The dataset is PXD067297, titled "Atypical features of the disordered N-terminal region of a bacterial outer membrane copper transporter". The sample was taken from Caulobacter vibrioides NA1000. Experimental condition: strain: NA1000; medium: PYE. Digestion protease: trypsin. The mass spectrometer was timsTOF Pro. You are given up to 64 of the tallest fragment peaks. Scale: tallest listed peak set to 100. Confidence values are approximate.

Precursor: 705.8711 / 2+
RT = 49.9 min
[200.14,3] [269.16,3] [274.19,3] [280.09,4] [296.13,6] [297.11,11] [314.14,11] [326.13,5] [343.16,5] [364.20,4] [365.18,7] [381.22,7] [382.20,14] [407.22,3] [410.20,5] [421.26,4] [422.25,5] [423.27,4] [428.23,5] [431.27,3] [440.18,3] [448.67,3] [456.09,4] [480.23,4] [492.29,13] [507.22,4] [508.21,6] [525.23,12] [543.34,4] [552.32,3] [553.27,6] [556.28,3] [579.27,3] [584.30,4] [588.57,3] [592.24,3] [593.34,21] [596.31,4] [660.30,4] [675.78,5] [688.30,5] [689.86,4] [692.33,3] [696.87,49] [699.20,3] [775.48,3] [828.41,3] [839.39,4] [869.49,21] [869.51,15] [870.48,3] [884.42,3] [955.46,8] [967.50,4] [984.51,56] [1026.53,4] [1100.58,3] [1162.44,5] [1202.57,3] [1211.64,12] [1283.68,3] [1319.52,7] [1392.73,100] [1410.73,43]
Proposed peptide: QANIDYLTAFVR (very strong)
Elemental formula: C64H99N17O19; Monoisotopic mass: 1409.7303 Da; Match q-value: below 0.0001; Protein match: S-layer protein (rsaA, P35828); Residues: 166-177; Measured neutral mass: 1409.728 Da
Ion assignments:
| m/z | ion |
|---|---|
| 984.51 | y8 |
| 696.87 | precursor-H2O++ |
| 1410.73 | precursor |
| 869.49 | y7 |
| 593.34 | y5 |
| 492.29 | y4 |
| 1211.64 | y10 |
| 525.23 | b5-NH3 |
| 297.11 | b3-NH3 |
| 314.14 | b3 |
| 296.13 | b3-H2O |
| 688.30 | b6-NH3 |
| 410.20 | b4-NH3 |
| 421.26 | y3 |
| 967.50 | y8-NH3 |
| 274.19 | y2 |